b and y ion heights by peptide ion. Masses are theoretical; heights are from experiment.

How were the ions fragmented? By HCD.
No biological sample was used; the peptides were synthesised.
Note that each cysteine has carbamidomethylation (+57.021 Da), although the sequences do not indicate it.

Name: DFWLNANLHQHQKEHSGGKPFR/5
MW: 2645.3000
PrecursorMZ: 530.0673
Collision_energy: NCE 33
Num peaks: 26
175.119 17 y1
210.124 4 y3^2
263.103 16 b2
322.187 3 y2
374.709 8 y7^2
419.240 26 y3
443.238 16 y8^2
449.182 4 b3
469.913 5 y12^3
507.759 9 y9^2
512.599 4 y13^3
558.285 24 y14^3
571.807 12 y10^2
595.980 10 y15^3
620.299 4 b10^2
633.994 25 y16^3
635.836 5 y11^2
657.673 47 y17^3
695.688 100 y18^3
704.366 17 y12^2
733.382 31 y19^3
748.410 20 y7
768.395 7 y13^2
836.924 14 y14^2
885.469 10 y8
893.466 4 y15^2

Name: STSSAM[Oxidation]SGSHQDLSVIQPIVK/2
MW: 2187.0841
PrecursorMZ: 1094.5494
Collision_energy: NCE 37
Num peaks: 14
147.113 31 y1
189.087 11 b2
246.181 70 y2
359.265 13 y3
456.318 100 y4
584.377 6 y5
696.788 8 b14^2
697.461 6 y6
949.368 7 b10
1077.427 7 b11
1192.453 9 b12
1305.538 8 b13
1392.570 11 b14
1604.722 8 b16

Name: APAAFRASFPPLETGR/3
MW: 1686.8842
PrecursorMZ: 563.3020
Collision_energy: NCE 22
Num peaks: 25
169.097 10 b2
240.134 5 b3
311.171 2 b4
333.188 2 y3
385.214 100 y7^2
386.709 5 b8^2
458.748 4 y8^2
460.243 21 b9^2
462.231 4 y4
508.769 18 b10^2
557.296 25 b11^2
575.315 4 y5
613.838 2 b12^2
614.341 2 b6
615.833 1 y11^2
672.367 36 y6
678.359 1 b13^2
689.367 11 y12^2
724.886 19 y13^2
728.883 1 b14^2
760.404 55 y14^2
769.420 20 y7
772.410 4 b8
808.931 10 y15^2
919.478 49 b9

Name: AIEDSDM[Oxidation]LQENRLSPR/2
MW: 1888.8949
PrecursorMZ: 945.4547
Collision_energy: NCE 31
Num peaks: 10
175.119 7 y1
185.128 11 b2
272.172 34 y2
359.204 22 y3
472.288 13 y4
556.812 7 y9^2
630.330 100 y10^2
731.359 96 y12^2
742.432 23 y6
788.873 11 y13^2

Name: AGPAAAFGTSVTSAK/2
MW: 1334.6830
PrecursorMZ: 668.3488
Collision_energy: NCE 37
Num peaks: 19
129.066 3 b2
147.113 12 y1
218.150 13 y2
226.119 99 b3
297.156 62 b4
305.182 34 y3
368.193 53 b5
406.230 66 y4
439.230 20 b6
505.298 19 y5
586.298 6 b7
592.330 24 y6
604.320 9 y13^2
693.378 18 y7
750.399 87 y8
897.468 100 y9
968.505 90 y10
1039.542 66 y11
1110.579 25 y12

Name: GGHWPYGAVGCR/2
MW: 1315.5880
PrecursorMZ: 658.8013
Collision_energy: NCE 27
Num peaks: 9
252.109 41 b3
392.171 4 y3
438.188 36 b4
533.250 9 y9^2
601.780 14 y10^2
619.298 6 y6
782.361 6 y7
879.414 100 y8
1065.493 19 y9

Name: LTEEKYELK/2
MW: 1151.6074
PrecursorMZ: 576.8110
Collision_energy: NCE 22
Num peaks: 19
147.113 26 y1
215.139 39 b2
260.197 97 y2
344.182 5 b3
389.239 4 y3
405.224 1 y6^2
469.745 44 y7^2
473.224 11 b4
503.758 3 b8^2
520.269 100 y8^2
552.303 16 y4
601.319 7 b5
680.398 15 y5
764.383 4 b6
809.440 21 y6
893.425 59 b7
938.483 45 y7
1006.509 19 b8
1039.531 10 y8

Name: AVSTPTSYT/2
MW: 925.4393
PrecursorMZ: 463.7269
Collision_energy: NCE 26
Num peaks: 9
120.066 54 y1
171.113 100 b2
258.145 5 b3
283.129 27 y2
359.193 8 b4
568.261 36 y5
669.309 6 y6
756.341 7 y7
807.388 6 b8